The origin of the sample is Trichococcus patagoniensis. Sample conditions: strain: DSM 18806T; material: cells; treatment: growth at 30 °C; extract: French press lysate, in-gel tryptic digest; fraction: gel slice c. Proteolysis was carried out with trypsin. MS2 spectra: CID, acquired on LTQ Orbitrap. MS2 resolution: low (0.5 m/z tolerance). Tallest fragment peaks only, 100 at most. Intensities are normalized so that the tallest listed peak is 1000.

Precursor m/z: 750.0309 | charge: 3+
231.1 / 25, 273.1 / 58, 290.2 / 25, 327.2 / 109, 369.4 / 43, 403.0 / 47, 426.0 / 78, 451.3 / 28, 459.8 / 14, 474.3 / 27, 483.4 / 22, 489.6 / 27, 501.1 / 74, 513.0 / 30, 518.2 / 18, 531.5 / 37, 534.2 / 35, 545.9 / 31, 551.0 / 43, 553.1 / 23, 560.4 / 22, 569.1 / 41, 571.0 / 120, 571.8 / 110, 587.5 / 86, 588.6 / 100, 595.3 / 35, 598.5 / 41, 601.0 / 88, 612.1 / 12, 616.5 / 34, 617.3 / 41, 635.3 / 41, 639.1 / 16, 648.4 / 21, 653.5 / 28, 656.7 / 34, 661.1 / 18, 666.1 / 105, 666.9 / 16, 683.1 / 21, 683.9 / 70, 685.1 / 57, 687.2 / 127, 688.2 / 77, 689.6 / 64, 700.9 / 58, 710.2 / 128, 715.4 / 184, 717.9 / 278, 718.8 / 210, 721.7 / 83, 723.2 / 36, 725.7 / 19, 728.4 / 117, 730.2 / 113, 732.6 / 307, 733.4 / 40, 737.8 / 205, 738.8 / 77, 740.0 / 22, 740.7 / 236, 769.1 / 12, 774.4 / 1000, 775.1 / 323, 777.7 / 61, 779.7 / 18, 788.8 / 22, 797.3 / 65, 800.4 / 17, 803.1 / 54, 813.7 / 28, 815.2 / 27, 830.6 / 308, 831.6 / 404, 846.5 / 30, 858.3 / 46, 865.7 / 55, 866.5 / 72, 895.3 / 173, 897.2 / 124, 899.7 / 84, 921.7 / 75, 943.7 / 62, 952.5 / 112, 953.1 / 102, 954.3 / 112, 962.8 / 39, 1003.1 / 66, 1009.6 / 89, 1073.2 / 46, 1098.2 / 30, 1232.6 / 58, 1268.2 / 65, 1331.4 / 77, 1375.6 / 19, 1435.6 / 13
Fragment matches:
231.1: b2
327.2: b3-H2O
689.6: y12^2+
717.9: y13^2+
721.7: b13-H2O^2+
774.4: y14^2+
797.3: b7-NH3
830.6: b15^2+
895.3: y16^2+ or b16^2+
952.5: y17^2+
1009.6: y18^2+
1232.6: b11
Top hit: DDNNEIIGFDVDLAKEVGER
ID confidence: secure, 99%
Mods: none
Formula: C95H150N26O37
Intensity explained: 29%
Backbone bonds with an ion: 7 of 19
Residues whose order the peaks leave open: N4-I6, F9-V11, D12-K15, E16-R20